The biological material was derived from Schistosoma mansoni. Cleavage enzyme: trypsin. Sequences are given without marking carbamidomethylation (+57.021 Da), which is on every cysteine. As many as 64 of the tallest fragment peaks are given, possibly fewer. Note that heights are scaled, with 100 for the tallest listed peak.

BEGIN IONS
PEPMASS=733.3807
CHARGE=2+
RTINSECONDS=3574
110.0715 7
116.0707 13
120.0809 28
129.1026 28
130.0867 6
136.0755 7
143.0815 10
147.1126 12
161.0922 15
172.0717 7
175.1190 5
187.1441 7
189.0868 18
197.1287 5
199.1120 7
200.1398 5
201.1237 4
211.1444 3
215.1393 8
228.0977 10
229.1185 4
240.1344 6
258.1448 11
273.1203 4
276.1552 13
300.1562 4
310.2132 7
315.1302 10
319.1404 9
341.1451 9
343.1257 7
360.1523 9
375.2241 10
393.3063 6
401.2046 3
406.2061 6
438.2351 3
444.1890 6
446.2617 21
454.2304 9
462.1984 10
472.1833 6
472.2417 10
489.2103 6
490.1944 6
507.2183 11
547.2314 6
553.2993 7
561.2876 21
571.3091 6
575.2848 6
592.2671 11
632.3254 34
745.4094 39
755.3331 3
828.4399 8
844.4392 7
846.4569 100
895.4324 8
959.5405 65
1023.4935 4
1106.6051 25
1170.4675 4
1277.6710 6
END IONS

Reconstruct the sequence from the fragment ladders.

In neutral form, the 2+ precursor at m/z 733.3807 has a mass of 1464.747 Da.

Beginning at water plus a proton (19.018), read the y ions from the C-terminus:
y1 147.1126: +128.0948 = K
y2 276.1552: +129.0426 = E
y3 375.2241: +99.0689 = V
y4 446.2617: +71.0376 = A
y5 561.2876: +115.0259 = D
y6 632.3254: +71.0378 = A
y7 745.4094: +113.0840 = L/I
y8 846.4569: +101.0475 = T
y9 959.5405: +113.0836 = L/I
y10 1106.6051: +147.0646 = F
y12 1277.6710: +171.0659 = possibly G + N
Gap from the last y ion to MH+: 188.08 = possibly S + T

With a proton (1.007) as the starting point, the b ladder from the N-terminus reads:
b2 189.0868: +188.0795 = possibly G + M, or S + T
b4 360.1523: +171.0655 = possibly G + N
b5 507.2183: +147.0660 = F

Result: [gap 188.0795][gap 171.0655]FLTLADAVEK, incomplete where a mass is shown. Each L may be isoleucine.

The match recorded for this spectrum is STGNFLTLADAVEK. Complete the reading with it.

188.0795 Da is ST, whose residues add up to 188.080.
171.0655 Da is GN, whose residues add up to 171.064.
The whole peptide comes to 1464.746 Da, against 1464.747 measured.

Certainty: 0.99
Fragment annotation: 147.1126 y1, 276.1552 y2, 375.2241 y3, 446.2617 y4, 561.2876 y5, 632.3254 y6, 745.4094 y7, 846.4569 y8, 959.5405 y9, 1106.6051 y10, 1277.6710 y12, 189.0868 b2, 360.1523 b4, 507.2183 b5, 129.1026 y1-18, 130.0867 y1-17, 258.1448 y2-18, 828.4399 y8-18, 228.0977 b3-18, 343.1257 b4-17, 489.2103 b5-18, 490.1944 b5-17, 161.0922 a2, 172.0717 int GN, 187.1441 int LT-28, 197.1287 int LT-18, 201.1237 int VE-28, 215.1393 int LT, 229.1185 int VE, 273.1203 int TGN, 300.1562 int LAD, 319.1404 int GNF, 401.2046 int TLAD, 120.0809 Imm-F
Probable second peptide in the scan: ADGINWCVIGDENYGEGSSR (3+, m/z 733.65): 175.1190 y1, 406.2061 y4, 592.2671 y6, 755.3331 y7, 1170.4675 y11